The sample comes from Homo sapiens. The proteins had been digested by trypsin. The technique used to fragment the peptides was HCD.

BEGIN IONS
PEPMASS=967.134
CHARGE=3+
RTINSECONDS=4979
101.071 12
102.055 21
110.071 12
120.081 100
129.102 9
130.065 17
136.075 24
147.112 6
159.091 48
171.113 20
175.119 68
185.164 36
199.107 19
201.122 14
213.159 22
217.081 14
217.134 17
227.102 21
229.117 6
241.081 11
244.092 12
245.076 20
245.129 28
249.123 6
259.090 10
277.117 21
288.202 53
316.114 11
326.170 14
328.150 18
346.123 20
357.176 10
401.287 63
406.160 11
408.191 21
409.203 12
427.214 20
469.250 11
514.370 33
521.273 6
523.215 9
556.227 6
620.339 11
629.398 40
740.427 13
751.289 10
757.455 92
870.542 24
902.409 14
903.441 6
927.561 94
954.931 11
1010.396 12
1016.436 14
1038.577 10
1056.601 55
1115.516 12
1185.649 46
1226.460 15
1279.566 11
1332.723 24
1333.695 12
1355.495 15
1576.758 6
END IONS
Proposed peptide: IVPFYN[Deamidated]GGNC[Carbamidomethyl]VTDEFEEGIQDIILR
ID confidence: leaning
Other candidates: IVPFYNGGN[Deamidated]C[Carbamidomethyl]VTDEFEEGIQDIILR (doubtful)
The doubt is over which residue is modified.
Protein match: BAG family molecular chaperone regulator 5 (BAG5, Q9UL15); Protein positions: 109-133; Organism: Homo sapiens; Neutral mass: 2898.380 Da
Fragment ions (best match):
Imm-Q: 101.071
Imm-E: 102.055
Imm-F: 120.081
Imm-Y: 136.075
internal GI: 171.113
y1: 175.119
a2: 185.164
internal VT: 201.122
b2: 213.159
internal TD: 217.081
internal PF-CO: 217.134
internal DI: 229.117
internal EE-H2O: 241.081
internal QD: 244.092
internal DE: 245.076
internal PF: 245.129
internal EF-CO: 249.123
internal EE: 259.090
internal EF: 277.117
y2: 288.202
internal EEG: 316.114
internal TDE: 346.123
internal IQD: 357.176
y3: 401.287
internal EFE: 406.160
internal PFY: 408.191
y4: 514.370
internal PFYN[Deamidated]: 523.215
b5: 620.339
y5: 629.398
y6-NH3: 740.427
y6: 757.455
y7: 870.542
y8: 927.561
y9: 1056.601
y10: 1185.649
y11: 1332.723